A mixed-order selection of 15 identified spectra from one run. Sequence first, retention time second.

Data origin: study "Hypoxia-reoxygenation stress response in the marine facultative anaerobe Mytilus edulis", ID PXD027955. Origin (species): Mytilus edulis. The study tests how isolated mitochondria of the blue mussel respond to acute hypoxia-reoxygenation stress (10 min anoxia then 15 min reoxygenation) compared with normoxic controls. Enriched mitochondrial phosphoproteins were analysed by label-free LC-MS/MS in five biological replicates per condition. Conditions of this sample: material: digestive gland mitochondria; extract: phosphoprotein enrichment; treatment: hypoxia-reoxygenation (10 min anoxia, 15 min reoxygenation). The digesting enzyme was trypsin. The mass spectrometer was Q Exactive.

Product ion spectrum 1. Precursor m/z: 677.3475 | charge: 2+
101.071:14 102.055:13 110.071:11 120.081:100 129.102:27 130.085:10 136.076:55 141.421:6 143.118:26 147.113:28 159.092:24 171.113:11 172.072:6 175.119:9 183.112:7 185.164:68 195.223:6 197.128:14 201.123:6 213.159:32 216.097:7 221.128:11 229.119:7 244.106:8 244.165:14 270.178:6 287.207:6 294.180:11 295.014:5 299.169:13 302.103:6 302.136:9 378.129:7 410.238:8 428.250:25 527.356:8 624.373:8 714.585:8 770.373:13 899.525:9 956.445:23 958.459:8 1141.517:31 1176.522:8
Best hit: VLGQWFDDVFK (confidence 99%)
Marked peaks:
m/z 101.071: imm(Q)
m/z 120.081: imm(F)
m/z 129.102: y1-H2O
m/z 130.085: y1-NH3
m/z 143.118: int. LG-CO
m/z 147.113: y1
m/z 159.092: imm(W)
m/z 171.113: int. LG
m/z 185.164: a2
m/z 213.159: b2
m/z 270.178: b3
m/z 294.180: y2
m/z 299.169: int. LGQ
m/z 378.129: int. FDD
m/z 770.373: y6
m/z 956.445: y7
m/z 1141.517: y9
Retention time: 134.8 min

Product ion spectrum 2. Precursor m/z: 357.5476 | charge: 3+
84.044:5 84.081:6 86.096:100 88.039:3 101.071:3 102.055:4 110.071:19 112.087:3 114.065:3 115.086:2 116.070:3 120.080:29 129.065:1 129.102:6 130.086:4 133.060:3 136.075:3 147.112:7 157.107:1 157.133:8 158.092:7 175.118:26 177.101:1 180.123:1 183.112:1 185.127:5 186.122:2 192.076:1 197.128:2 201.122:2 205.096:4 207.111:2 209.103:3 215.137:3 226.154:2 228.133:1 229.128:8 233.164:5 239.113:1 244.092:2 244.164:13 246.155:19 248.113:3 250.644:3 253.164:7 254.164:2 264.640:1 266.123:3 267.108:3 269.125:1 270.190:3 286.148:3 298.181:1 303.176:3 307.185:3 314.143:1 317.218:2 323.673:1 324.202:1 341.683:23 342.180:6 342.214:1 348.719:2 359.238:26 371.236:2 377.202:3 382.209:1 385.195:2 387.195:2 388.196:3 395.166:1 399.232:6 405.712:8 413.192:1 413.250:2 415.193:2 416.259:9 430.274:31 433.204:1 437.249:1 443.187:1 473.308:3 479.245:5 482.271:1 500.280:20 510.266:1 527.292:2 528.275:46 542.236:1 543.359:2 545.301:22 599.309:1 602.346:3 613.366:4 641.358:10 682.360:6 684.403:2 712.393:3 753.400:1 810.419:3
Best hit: IREEIALAR (confidence 99%)
Marked peaks:
m/z 84.044: imm(E-H2O)
m/z 86.096: imm(L/I)
m/z 102.055: imm(E)
m/z 112.087: imm(R-NH3)
m/z 157.107: y1-H2O
m/z 157.133: int. IA-CO
m/z 158.092: y1-NH3
m/z 175.118: y1
m/z 180.123: y3++
m/z 185.127: int. IA
m/z 229.128: y2-NH3
m/z 246.155: y2
m/z 253.164: b2-NH3
m/z 264.640: b4++
m/z 270.190: b2
m/z 286.148: int. RE
m/z 342.214: y3-NH3
m/z 359.238: y3
m/z 371.236: a3
m/z 382.209: b3-NH3
m/z 399.232: b3
m/z 415.193: int. REE
m/z 430.274: y4
m/z 500.280: a4
m/z 510.266: b4-H2O
m/z 528.275: b4
m/z 543.359: y5
m/z 613.366: a5
m/z 641.358: b5
m/z 684.403: a6
m/z 712.393: b6
Retention time: 44.2 min

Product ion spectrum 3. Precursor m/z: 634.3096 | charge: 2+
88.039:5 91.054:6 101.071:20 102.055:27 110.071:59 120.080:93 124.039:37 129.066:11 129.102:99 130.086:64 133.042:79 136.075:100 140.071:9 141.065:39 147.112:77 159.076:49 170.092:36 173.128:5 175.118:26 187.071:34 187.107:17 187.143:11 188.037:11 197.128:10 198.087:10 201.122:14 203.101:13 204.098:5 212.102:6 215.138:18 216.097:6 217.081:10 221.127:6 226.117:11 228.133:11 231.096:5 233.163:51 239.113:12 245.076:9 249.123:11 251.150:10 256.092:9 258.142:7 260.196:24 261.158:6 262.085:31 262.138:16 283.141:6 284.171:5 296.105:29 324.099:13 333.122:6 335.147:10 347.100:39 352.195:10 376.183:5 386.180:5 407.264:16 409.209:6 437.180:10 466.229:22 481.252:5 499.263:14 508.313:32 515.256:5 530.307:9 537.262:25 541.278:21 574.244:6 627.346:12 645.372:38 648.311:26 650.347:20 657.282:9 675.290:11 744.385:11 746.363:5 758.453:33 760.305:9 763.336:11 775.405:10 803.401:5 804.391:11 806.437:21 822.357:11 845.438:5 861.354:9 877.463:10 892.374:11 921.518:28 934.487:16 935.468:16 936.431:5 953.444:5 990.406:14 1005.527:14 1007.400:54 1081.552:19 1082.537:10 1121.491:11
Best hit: GEC(cam)YLHTFLK (confidence 99%)
Marked peaks:
m/z 102.055: imm(E)
m/z 110.071: imm(H)
m/z 120.080: imm(F)
m/z 129.102: y1-H2O
m/z 130.086: y1-NH3
m/z 133.042: imm(C(cam))
m/z 136.075: imm(Y)
m/z 147.112: y1
m/z 159.076: a2
m/z 187.071: b2
m/z 260.196: y2
m/z 347.100: b3
m/z 352.195: int. LHT
m/z 386.180: int. HTF
m/z 407.264: y3
m/z 499.263: int. LHTF
m/z 508.313: y4
m/z 515.256: int. YLHT
m/z 541.278: y8++
m/z 574.244: int. C(cam)YLH
m/z 645.372: y5
m/z 758.453: y6
m/z 760.305: b6
m/z 861.354: b7
m/z 921.518: y7
m/z 990.406: b8-H2O
m/z 1081.552: y8
Retention time: 74.6 min

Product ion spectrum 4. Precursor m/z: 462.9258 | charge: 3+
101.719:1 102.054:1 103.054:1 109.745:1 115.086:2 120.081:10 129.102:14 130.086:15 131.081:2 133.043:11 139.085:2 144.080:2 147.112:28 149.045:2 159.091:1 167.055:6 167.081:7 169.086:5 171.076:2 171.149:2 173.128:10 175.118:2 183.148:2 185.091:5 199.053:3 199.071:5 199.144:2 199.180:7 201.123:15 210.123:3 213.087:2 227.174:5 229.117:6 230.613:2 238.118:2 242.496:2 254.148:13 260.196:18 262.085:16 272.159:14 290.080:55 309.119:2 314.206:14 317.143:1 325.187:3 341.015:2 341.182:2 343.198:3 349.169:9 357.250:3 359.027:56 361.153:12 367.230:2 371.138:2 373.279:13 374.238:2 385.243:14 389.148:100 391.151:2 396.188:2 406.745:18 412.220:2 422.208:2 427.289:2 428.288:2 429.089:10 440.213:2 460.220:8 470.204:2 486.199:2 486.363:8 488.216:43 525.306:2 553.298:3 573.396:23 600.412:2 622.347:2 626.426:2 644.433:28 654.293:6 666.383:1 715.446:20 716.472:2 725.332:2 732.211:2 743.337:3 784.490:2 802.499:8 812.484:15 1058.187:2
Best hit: C(cam)EVVPSAASLLIK (confidence 99%)
Marked peaks:
m/z 102.054: imm(E)
m/z 129.102: y1-H2O
m/z 130.086: y1-NH3
m/z 133.043: a1
m/z 147.112: y1
m/z 167.081: int. PS-H2O
m/z 171.149: int. VV-CO
m/z 173.128: int. SL-CO
m/z 185.091: int. PS
m/z 199.144: int. VV
m/z 199.180: int. LL-CO
m/z 201.123: int. SL
m/z 227.174: int. LL
m/z 229.117: int. EV
m/z 254.148: int. ASL-H2O
m/z 260.196: y2
m/z 262.085: a2
m/z 272.159: int. ASL
m/z 290.080: b2
m/z 314.206: y6-NH3++
m/z 317.143: int. SAAS
m/z 343.198: int. AASL
m/z 361.153: a3
m/z 371.138: b3-H2O
m/z 373.279: y3
m/z 385.243: int. ASLL
m/z 389.148: b3
m/z 427.289: int. SLLI
m/z 460.220: a4
m/z 470.204: b4-H2O
m/z 486.363: y4
m/z 488.216: b4
m/z 573.396: y5
m/z 626.426: y6-H2O
m/z 644.433: y6
m/z 654.293: b6-H2O
m/z 725.332: b7-H2O
m/z 743.337: b7
m/z 784.490: y8-H2O
m/z 802.499: y8
Retention time: 97.4 min

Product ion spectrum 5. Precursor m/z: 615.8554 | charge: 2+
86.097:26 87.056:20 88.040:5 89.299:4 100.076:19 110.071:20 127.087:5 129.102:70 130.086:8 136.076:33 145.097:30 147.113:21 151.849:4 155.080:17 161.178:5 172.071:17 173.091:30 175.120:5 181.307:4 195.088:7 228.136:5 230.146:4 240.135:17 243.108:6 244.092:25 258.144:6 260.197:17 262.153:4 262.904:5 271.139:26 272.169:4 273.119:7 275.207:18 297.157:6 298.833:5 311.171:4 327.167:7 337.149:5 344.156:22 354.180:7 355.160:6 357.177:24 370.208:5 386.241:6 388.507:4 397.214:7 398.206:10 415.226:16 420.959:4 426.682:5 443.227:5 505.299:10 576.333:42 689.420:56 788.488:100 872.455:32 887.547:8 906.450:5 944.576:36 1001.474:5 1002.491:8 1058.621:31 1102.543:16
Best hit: ATNGVVLATEKK (confidence 99%)
Marked peaks:
m/z 86.097: imm(L/I)
m/z 87.056: imm(N)
m/z 129.102: y1-H2O
m/z 130.086: y1-NH3
m/z 145.097: a2
m/z 147.113: y1
m/z 155.080: b2-H2O
m/z 172.071: int. NG
m/z 173.091: b2
m/z 240.135: int. EK-H2O
m/z 258.144: int. EK
m/z 271.139: int. NGV
m/z 273.119: int. TNG
m/z 275.207: y2
m/z 344.156: b4
m/z 370.208: int. NGVV
m/z 386.241: y3-H2O
m/z 443.227: b5
m/z 505.299: y4
m/z 576.333: y5
m/z 689.420: y6
m/z 788.488: y7
m/z 887.547: y8
m/z 944.576: y9
m/z 1058.621: y10
Retention time: 22.5 min

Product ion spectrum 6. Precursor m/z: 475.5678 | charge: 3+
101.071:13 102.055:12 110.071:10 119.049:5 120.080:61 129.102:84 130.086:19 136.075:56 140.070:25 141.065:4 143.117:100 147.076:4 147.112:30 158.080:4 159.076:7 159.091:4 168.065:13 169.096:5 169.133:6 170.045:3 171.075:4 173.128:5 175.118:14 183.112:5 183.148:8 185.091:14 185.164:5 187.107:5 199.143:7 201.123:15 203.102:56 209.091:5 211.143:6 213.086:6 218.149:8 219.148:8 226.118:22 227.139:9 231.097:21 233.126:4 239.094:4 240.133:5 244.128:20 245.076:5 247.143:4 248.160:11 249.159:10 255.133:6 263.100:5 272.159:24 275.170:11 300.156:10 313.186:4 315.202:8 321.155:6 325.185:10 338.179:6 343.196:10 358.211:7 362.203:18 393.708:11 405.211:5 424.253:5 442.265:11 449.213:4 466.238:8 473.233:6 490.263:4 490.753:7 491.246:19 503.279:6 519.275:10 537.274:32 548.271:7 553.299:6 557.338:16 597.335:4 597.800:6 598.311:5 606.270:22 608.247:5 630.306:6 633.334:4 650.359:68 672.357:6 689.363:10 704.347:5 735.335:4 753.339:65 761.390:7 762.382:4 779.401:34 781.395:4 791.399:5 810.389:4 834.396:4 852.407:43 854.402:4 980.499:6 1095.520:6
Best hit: TEVDKVFDESGAK (confidence 99%)
Marked peaks:
m/z 102.055: imm(E)
m/z 120.080: imm(F)
m/z 129.102: y1-H2O
m/z 130.086: y1-NH3
m/z 147.112: y1
m/z 201.123: y2-NH3
m/z 203.102: a2
m/z 213.086: b2-H2O
m/z 218.149: y2
m/z 231.097: b2
m/z 275.170: y3
m/z 343.196: int. VDK
m/z 362.203: y4
m/z 442.265: int. VDKV
m/z 473.233: y5-H2O
m/z 490.263: int. DKVF
m/z 490.753: y9++
m/z 491.246: y5
m/z 548.271: y10++
m/z 597.800: y11++
m/z 606.270: y6
m/z 672.357: b6
m/z 735.335: y7-H2O
m/z 753.339: y7
m/z 834.396: y8-H2O
m/z 852.407: y8
m/z 980.499: y9
m/z 1095.520: y10
Retention time: 62.0 min

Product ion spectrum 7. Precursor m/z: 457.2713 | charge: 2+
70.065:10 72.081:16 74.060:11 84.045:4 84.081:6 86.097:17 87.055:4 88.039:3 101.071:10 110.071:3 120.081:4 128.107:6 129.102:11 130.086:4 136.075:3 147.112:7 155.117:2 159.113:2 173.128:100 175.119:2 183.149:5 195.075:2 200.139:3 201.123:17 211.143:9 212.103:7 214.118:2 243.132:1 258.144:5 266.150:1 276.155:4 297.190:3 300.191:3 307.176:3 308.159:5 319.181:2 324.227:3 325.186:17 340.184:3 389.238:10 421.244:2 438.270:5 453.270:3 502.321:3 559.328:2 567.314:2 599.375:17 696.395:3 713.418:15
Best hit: TVNPLIEK (confidence 99%)
Marked peaks:
m/z 70.065: imm(P)
m/z 72.081: imm(V)
m/z 74.060: a1
m/z 84.045: imm(E-H2O)
m/z 84.081: imm(K-NH3)
m/z 86.097: imm(L/I)
m/z 87.055: imm(N)
m/z 129.102: y1-H2O
m/z 130.086: y1-NH3
m/z 147.112: y1
m/z 173.128: a2
m/z 183.149: int. PL-CO
m/z 201.123: b2
m/z 211.143: int. PL
m/z 212.103: int. NP
m/z 214.118: int. VN
m/z 243.132: int. IE
m/z 258.144: y2-H2O
m/z 276.155: y2
m/z 300.191: y5++
m/z 324.227: int. PLI
m/z 325.186: int. NPL
m/z 389.238: y3
m/z 438.270: int. NPLI
m/z 453.270: int. PLIE
m/z 502.321: y4
m/z 599.375: y5
m/z 696.395: y6-NH3
m/z 713.418: y6
Retention time: 47.0 min

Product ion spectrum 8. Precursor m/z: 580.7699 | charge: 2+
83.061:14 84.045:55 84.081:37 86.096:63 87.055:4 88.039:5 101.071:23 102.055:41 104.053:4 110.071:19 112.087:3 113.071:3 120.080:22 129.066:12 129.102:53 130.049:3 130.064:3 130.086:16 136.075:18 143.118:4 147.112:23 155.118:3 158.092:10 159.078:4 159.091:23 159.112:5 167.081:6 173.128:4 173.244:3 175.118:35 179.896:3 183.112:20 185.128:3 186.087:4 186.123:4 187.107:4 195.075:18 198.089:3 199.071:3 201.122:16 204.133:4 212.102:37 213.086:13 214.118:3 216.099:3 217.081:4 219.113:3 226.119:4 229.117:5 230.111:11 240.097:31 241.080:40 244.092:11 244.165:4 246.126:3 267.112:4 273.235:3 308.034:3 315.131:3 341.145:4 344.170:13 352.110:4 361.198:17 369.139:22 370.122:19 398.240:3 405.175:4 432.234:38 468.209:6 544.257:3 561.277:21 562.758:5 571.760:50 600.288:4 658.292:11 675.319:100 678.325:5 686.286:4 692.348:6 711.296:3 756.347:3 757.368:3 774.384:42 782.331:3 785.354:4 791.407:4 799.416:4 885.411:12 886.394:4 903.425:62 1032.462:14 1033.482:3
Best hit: QEEVNEAWR (confidence 99%)
Marked peaks:
m/z 84.045: imm(E-H2O)
m/z 87.055: imm(N)
m/z 101.071: a1
m/z 102.055: imm(E)
m/z 112.087: imm(R-NH3)
m/z 158.092: y1-NH3
m/z 159.091: imm(W)
m/z 175.118: y1
m/z 186.123: int. VN-CO
m/z 201.122: int. EV-CO
m/z 214.118: int. VN
m/z 216.099: int. NE-CO
m/z 229.117: int. EV
m/z 230.111: a2
m/z 240.097: b2-H2O
m/z 241.080: b2-NH3
m/z 244.092: int. NE
m/z 344.170: y2-NH3
m/z 361.198: y2
m/z 369.139: b3-H2O
m/z 370.122: b3-NH3
m/z 432.234: y3
m/z 468.209: b4-H2O
m/z 544.257: y4-NH3
m/z 561.277: y4
m/z 571.760: parent-H2O++
m/z 658.292: y5-NH3
m/z 675.319: y5
m/z 711.296: b6-H2O
m/z 757.368: y6-NH3
m/z 774.384: y6
m/z 782.331: b7-H2O
m/z 885.411: y7-H2O
m/z 886.394: y7-NH3
m/z 903.425: y7
m/z 1032.462: y8
Retention time: 49.9 min

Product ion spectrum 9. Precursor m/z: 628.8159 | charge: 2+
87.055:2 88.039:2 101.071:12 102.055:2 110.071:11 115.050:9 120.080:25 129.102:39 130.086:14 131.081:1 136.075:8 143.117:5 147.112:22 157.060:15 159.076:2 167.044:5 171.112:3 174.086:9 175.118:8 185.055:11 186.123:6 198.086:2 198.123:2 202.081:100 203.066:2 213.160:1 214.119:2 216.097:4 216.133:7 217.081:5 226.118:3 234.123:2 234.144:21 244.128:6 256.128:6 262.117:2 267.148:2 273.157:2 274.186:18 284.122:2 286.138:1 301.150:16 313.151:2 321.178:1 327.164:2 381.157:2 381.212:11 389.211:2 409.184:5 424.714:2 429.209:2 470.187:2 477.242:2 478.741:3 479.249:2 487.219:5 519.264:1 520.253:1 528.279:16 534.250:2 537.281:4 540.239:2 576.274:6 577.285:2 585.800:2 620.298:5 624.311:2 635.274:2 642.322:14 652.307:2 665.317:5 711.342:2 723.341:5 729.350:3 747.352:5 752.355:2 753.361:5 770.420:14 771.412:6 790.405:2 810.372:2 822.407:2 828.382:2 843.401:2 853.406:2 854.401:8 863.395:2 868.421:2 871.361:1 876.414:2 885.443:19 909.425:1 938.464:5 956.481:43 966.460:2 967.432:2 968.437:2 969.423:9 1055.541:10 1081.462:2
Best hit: SNVADKNFFSK (confidence 99%)
Marked peaks:
m/z 87.055: imm(N)
m/z 88.039: imm(D)
m/z 120.080: imm(F)
m/z 129.102: y1-H2O
m/z 130.086: y1-NH3
m/z 143.117: int. VA-CO
m/z 147.112: y1
m/z 171.112: int. VA
m/z 174.086: a2
m/z 185.055: b2-NH3
m/z 186.123: int. NV-CO
m/z 202.081: b2
m/z 214.119: int. NV
m/z 216.133: y2-H2O
m/z 234.123: int. NF-CO
m/z 234.144: y2
m/z 244.128: int. DK
m/z 262.117: int. NF
m/z 273.157: a3
m/z 284.122: b3-NH3
m/z 286.138: int. VAD
m/z 301.150: b3
m/z 313.151: y5-NH3++
m/z 381.212: y3
m/z 409.184: int. NFF
m/z 429.209: int. ADKN
m/z 470.187: b5-NH3
m/z 478.741: y8++
m/z 528.279: y4
m/z 537.281: int. KNFF
m/z 620.298: parent-NH3++
m/z 624.311: y5-H2O
m/z 642.322: y5
m/z 711.342: b7-H2O
m/z 729.350: b7
m/z 770.420: y6
m/z 868.421: y7-NH3
m/z 876.414: b8
m/z 885.443: y7
m/z 938.464: y8-H2O
m/z 956.481: y8
m/z 1055.541: y9
Retention time: 50.2 min

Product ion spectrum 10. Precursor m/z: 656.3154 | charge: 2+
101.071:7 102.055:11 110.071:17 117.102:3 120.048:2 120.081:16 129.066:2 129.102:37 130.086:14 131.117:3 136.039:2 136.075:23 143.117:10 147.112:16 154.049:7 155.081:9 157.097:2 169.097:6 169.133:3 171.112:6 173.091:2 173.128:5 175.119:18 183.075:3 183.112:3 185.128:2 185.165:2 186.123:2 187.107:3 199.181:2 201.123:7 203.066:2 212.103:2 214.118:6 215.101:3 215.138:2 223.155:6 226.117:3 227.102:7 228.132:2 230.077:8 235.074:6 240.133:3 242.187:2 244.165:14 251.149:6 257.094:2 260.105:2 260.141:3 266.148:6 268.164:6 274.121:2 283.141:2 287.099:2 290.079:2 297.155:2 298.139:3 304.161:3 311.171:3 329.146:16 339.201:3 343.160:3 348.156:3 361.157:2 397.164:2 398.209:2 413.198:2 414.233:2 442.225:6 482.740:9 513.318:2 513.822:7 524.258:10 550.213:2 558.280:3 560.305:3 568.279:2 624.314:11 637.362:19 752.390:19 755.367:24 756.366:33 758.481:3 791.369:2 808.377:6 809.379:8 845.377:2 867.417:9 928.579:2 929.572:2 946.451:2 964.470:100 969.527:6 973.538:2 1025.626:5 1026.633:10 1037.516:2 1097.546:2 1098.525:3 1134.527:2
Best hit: LSM(ox)PDDSYVLR (confidence 99%)
Marked peaks:
m/z 136.075: imm(Y)
m/z 173.128: a2
m/z 175.119: y1
m/z 183.112: b2-H2O
m/z 201.123: b2
m/z 348.156: b3
m/z 482.740: y8++
m/z 624.314: parent-CH4SO++
m/z 637.362: y5
m/z 752.390: y6
m/z 867.417: y7
m/z 946.451: y8-H2O
m/z 964.470: y8
Retention time: 69.4 min

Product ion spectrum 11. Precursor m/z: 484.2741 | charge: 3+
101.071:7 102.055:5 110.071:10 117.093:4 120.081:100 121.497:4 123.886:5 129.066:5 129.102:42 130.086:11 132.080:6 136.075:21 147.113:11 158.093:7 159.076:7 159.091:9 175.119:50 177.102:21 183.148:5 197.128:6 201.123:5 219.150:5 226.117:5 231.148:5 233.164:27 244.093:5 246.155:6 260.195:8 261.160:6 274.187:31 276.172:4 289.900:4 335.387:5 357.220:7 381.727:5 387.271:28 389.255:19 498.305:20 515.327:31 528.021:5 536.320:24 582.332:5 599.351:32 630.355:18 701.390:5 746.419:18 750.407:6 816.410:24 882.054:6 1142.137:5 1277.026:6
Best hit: KFIFVDADQIVR (confidence 99%)
Marked peaks:
m/z 101.071: imm(Q)
m/z 120.081: imm(F)
m/z 158.093: y1-NH3
m/z 175.119: y1
m/z 233.164: int. FI-CO
m/z 244.093: int. DQ
m/z 261.160: int. FI
m/z 274.187: y2
m/z 276.172: b2
m/z 387.271: y3
m/z 389.255: b3
m/z 498.305: y4-NH3
m/z 515.327: y4
m/z 536.320: b4
m/z 630.355: y5
m/z 701.390: y6
m/z 750.407: b6
m/z 816.410: y7
Retention time: 94.7 min

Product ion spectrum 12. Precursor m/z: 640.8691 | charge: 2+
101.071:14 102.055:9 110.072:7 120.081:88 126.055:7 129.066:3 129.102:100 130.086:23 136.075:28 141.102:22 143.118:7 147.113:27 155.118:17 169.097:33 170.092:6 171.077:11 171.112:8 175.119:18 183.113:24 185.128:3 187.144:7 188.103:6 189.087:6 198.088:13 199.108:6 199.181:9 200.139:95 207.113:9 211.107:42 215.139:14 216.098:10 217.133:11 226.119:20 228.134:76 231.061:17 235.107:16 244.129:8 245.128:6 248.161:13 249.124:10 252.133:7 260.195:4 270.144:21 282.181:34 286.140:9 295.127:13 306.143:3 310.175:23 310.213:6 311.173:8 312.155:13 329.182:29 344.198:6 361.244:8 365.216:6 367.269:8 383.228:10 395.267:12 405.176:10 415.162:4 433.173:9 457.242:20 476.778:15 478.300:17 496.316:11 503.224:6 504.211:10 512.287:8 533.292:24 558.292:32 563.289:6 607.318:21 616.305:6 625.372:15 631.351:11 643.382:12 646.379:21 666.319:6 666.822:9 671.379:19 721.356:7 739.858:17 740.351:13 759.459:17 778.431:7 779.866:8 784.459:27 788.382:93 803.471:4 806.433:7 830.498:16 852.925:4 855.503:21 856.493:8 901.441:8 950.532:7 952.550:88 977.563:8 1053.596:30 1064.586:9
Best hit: NLTPALLTFYK (confidence 99%)
Marked peaks:
m/z 120.081: imm(F)
m/z 129.102: y1-H2O
m/z 130.086: y1-NH3
m/z 136.075: imm(Y)
m/z 147.113: y1
m/z 200.139: a2
m/z 211.107: b2-NH3
m/z 228.134: b2
m/z 252.133: int. TPA-H2O
m/z 270.144: int. TPA
m/z 282.181: int. PAL
m/z 310.175: y2
m/z 311.173: b3-H2O
m/z 312.155: b3-NH3
m/z 329.182: b3
m/z 383.228: int. LTPA
m/z 395.267: int. PALL
m/z 457.242: y3
m/z 476.778: y8++
m/z 496.316: int. PALLT
m/z 558.292: y4
m/z 643.382: int. PALLTF
m/z 671.379: y5
m/z 784.459: y6
m/z 855.503: y7
m/z 952.550: y8
m/z 1053.596: y9
Retention time: 107.9 min

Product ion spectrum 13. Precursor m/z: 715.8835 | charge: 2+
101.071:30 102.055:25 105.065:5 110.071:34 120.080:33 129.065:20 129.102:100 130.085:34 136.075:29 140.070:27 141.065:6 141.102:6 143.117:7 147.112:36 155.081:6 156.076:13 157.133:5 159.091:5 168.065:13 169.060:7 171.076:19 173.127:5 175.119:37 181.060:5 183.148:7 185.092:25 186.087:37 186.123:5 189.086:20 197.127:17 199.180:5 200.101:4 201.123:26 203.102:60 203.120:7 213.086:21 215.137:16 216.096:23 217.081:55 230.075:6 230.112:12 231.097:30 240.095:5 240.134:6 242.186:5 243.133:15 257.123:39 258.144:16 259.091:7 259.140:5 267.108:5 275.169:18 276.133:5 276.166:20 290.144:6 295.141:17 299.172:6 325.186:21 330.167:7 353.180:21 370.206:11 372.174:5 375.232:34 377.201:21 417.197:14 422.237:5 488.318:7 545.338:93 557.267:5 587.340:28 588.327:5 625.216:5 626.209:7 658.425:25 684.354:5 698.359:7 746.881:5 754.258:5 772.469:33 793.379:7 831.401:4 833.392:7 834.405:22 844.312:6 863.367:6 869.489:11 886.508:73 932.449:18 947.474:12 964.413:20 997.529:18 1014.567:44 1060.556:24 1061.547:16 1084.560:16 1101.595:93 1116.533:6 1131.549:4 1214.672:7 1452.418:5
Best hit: TDISQNNIGIVTR (confidence 99%)
Marked peaks:
m/z 101.071: imm(Q)
m/z 175.119: y1
m/z 189.086: a2
m/z 217.081: b2
m/z 259.140: y2-NH3
m/z 276.166: y2
m/z 330.167: b3
m/z 375.232: y3
m/z 417.197: b4
m/z 488.318: y4
m/z 545.338: y5
m/z 658.425: y6
m/z 772.469: y7
m/z 869.489: y8-NH3
m/z 886.508: y8
m/z 997.529: y9-NH3
m/z 1014.567: y9
m/z 1084.560: y10-NH3
m/z 1101.595: y10
m/z 1214.672: y11
Retention time: 70.9 min

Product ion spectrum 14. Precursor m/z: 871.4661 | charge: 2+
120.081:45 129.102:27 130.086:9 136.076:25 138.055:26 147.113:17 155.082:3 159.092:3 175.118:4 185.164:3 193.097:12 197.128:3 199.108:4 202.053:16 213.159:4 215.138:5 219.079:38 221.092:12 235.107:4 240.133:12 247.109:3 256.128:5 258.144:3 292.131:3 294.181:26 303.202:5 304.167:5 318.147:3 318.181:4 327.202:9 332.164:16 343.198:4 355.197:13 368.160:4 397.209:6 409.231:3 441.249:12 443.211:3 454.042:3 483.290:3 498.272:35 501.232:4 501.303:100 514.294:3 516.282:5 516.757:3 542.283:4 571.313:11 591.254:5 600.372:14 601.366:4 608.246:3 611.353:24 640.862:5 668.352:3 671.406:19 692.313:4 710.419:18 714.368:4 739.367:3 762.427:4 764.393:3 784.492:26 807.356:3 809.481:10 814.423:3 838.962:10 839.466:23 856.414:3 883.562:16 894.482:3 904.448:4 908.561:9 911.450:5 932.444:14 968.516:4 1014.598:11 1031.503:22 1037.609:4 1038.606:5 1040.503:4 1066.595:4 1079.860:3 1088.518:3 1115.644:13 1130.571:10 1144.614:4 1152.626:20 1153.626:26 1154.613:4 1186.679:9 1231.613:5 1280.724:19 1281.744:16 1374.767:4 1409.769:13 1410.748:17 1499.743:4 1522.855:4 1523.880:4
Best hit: GYFSTATMVIAVPTGVK (confidence 99%)
Marked peaks:
m/z 120.081: imm(F)
m/z 129.102: y1-H2O
m/z 130.086: y1-NH3
m/z 136.076: imm(Y)
m/z 147.113: y1
m/z 193.097: a2
m/z 221.092: b2
m/z 240.133: int. TGV-H2O
m/z 256.128: int. PTG
m/z 258.144: int. TGV
m/z 303.202: y3
m/z 355.197: int. VPTG
m/z 368.160: b3
m/z 483.290: y5-H2O
m/z 501.303: y5
m/z 600.372: y6
m/z 671.406: y7
m/z 784.492: y8
m/z 883.562: y9
m/z 1014.598: y10
m/z 1115.644: y11
m/z 1186.679: y12
m/z 1374.767: y14
Likely co-fragmented peptide: AM(ox)IEKDEVVVIGFFK/2 at m/z 870.97, with b2 219.079, y2 294.181, b3 332.164, y3 441.249, y4 498.272, y5 611.353, y6 710.419, y8 908.561, b8 932.444, b9 1031.503, y9 1037.609, b10 1130.571, y10 1152.626, y11 1280.724, y12 1409.769, y13 1522.855
Retention time: 110.7 min

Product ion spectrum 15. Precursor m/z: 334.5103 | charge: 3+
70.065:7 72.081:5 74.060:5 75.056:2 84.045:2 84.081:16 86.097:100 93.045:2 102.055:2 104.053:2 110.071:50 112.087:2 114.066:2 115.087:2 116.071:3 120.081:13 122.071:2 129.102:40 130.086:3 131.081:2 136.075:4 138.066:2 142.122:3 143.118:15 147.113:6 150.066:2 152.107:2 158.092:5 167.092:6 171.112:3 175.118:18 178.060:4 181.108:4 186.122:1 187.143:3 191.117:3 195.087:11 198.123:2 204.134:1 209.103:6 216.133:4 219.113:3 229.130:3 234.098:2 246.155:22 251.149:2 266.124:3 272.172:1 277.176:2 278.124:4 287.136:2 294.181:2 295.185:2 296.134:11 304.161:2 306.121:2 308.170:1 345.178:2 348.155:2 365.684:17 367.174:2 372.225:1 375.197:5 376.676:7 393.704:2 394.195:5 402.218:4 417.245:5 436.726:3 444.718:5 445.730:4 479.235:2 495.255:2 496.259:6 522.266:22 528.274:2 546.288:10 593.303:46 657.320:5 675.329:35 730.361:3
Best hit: LTGHAFEAR (confidence 99%)
Marked peaks:
m/z 74.060: imm(T)
m/z 84.045: imm(E-H2O)
m/z 86.097: imm(L/I)
m/z 102.055: imm(E)
m/z 110.071: imm(H)
m/z 112.087: imm(R-NH3)
m/z 120.081: imm(F)
m/z 158.092: y1-NH3
m/z 167.092: int. GH-CO
m/z 175.118: y1
m/z 181.108: int. HA-CO
m/z 187.143: a2
m/z 191.117: int. AF-CO
m/z 195.087: int. GH
m/z 209.103: int. HA
m/z 219.113: int. AF
m/z 229.130: y2-NH3
m/z 246.155: y2
m/z 266.124: int. GHA
m/z 278.124: int. TGH-H2O
m/z 296.134: int. TGH
m/z 348.155: int. AFE
m/z 365.684: y6++
m/z 367.174: int. TGHA
m/z 375.197: y3
m/z 394.195: y7++
m/z 444.718: y8++
m/z 522.266: y4
m/z 593.303: y5
m/z 730.361: y6
Retention time: 23.5 min